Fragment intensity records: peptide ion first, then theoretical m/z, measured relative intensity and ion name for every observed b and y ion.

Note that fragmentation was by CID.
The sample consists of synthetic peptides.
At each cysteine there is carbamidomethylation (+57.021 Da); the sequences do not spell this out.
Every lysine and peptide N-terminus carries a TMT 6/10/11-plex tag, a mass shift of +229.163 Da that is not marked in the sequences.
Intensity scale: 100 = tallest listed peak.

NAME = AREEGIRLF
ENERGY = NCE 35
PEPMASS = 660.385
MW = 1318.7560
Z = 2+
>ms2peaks
m/z 279.170 | y 2 | id y2
m/z 301.207 | y 4 | id b1
m/z 358.200 | y 3 | id b4^2
m/z 386.711 | y 2 | id b5^2
m/z 435.271 | y 3 | id y3
m/z 443.253 | y 3 | id b6^2
m/z 457.308 | y 12 | id b2
m/z 510.285 | y 2 | id y8^2
m/z 521.304 | y 100 | id b7^2
m/z 548.355 | y 17 | id y4
m/z 577.846 | y 50 | id b8^2
m/z 586.351 | y 78 | id b3
m/z 605.377 | y 42 | id y5
m/z 715.394 | y 31 | id b4
m/z 734.420 | y 21 | id y6
m/z 772.415 | y 2 | id b5
m/z 863.462 | y 10 | id y7
m/z 885.499 | y 5 | id b6
m/z 1041.600 | y 1 | id b7
//

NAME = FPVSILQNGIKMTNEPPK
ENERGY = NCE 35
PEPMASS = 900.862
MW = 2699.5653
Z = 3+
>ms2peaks
m/z 350.216 | y 1 | id y4^2
m/z 376.276 | y 33 | id y1
m/z 377.239 | y 30 | id b1
m/z 457.761 | y 3 | id y6^2
m/z 473.328 | y 24 | id y2
m/z 474.291 | y 7 | id b2
m/z 523.281 | y 2 | id y7^2
m/z 570.381 | y 50 | id y3
m/z 573.360 | y 7 | id b3
m/z 660.392 | y 13 | id b4
m/z 699.424 | y 10 | id y4
m/z 701.910 | y 16 | id y8^2
m/z 758.452 | y 2 | id y9^2
m/z 773.476 | y 10 | id b5
m/z 786.963 | y 14 | id y10^2
m/z 813.467 | y 12 | id y5
m/z 828.516 | y 28 | id b11^2
m/z 843.984 | y 11 | id y11^2
m/z 886.560 | y 18 | id b6
m/z 908.014 | y 3 | id y12^2
m/z 914.514 | y 10 | id y6
m/z 944.560 | y 11 | id b13^2
m/z 964.556 | y 12 | id y13^2
m/z 1001.582 | y 22 | id b14^2
m/z 1014.619 | y 9 | id b7
m/z 1021.098 | y 4 | id y14^2
m/z 1045.555 | y 11 | id y7
m/z 1064.614 | y 16 | id y15^2
m/z 1066.103 | y 90 | id b15^2
m/z 1114.148 | y 3 | id y16^2
m/z 1114.629 | y 10 | id b16^2
m/z 1128.661 | y 4 | id b8
m/z 1162.674 | y 100 | id y17^2
m/z 1185.683 | y 3 | id b9
m/z 1298.767 | y 4 | id b10
m/z 1402.813 | y 3 | id y8
m/z 1572.918 | y 2 | id y10
m/z 1686.961 | y 1 | id y11
//

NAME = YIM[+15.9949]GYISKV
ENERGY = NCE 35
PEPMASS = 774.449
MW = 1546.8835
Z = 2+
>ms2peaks
m/z 393.234 | y 66 | id b1
m/z 475.344 | y 19 | id y2
m/z 506.318 | y 62 | id b2
m/z 521.794 | y 1 | id y7^2
m/z 562.376 | y 61 | id y3
m/z 653.353 | y 22 | id b3
m/z 675.460 | y 46 | id y4
m/z 710.374 | y 15 | id b4
m/z 715.910 | y 100 | id b8^2
m/z 838.524 | y 18 | id y5
m/z 873.438 | y 20 | id b5
m/z 895.545 | y 63 | id y6
m/z 986.522 | y 28 | id b6
m/z 1042.580 | y 37 | id y7
m/z 1073.554 | y 12 | id b7
m/z 1155.665 | y 34 | id y8
//

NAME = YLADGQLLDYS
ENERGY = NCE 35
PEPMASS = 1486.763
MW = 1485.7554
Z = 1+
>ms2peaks
m/z 506.318 | y 6 | id b2
m/z 577.355 | y 7 | id b3
m/z 692.382 | y 62 | id b4
m/z 749.403 | y 6 | id b5
m/z 877.462 | y 33 | id b6
m/z 990.546 | y 32 | id b7
m/z 1103.630 | y 28 | id b8
m/z 1218.657 | y 100 | id b9
m/z 1381.720 | y 38 | id b10
//

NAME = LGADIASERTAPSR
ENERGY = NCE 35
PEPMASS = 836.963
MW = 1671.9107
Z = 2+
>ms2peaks
m/z 343.254 | y 6 | id b1
m/z 359.204 | y 2 | id y3
m/z 400.276 | y 5 | id b2
m/z 430.241 | y 7 | id y4
m/z 471.313 | y 6 | id b3
m/z 487.754 | y 3 | id y9^2
m/z 531.289 | y 7 | id y5
m/z 544.296 | y 27 | id y10^2
m/z 571.822 | y 2 | id b9^2
m/z 586.340 | y 100 | id b4
m/z 601.810 | y 3 | id y11^2
m/z 622.346 | y 4 | id b10^2
m/z 637.328 | y 4 | id y12^2
m/z 657.864 | y 5 | id b11^2
m/z 665.839 | y 6 | id y13^2
m/z 687.390 | y 15 | id y6
m/z 699.424 | y 13 | id b5
m/z 706.391 | y 4 | id b12^2
m/z 749.907 | y 17 | id b13^2
m/z 770.461 | y 18 | id b6
m/z 816.432 | y 17 | id y7
m/z 857.493 | y 12 | id b7
m/z 903.464 | y 2 | id y8
m/z 974.501 | y 4 | id y9
m/z 986.536 | y 20 | id b8
m/z 1087.585 | y 43 | id y10
m/z 1142.637 | y 6 | id b9
m/z 1202.612 | y 4 | id y11
m/z 1243.684 | y 4 | id b10
m/z 1314.721 | y 4 | id b11
m/z 1330.671 | y 4 | id y13
m/z 1498.806 | y 3 | id b13
//

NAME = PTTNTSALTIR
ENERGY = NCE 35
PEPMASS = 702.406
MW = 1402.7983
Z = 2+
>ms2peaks
m/z 288.203 | y 29 | id y2
m/z 502.335 | y 14 | id y4
m/z 529.318 | y 57 | id b3
m/z 573.372 | y 57 | id y5
m/z 643.361 | y 29 | id b4
m/z 660.404 | y 100 | id y6
m/z 744.409 | y 14 | id b5
m/z 761.452 | y 29 | id y7
m/z 831.441 | y 29 | id b6
m/z 875.495 | y 29 | id y8
m/z 902.478 | y 57 | id b7
m/z 976.542 | y 29 | id y9
m/z 1015.562 | y 43 | id b8
m/z 1077.590 | y 14 | id y10
m/z 1116.610 | y 43 | id b9
m/z 1229.694 | y 71 | id b10
//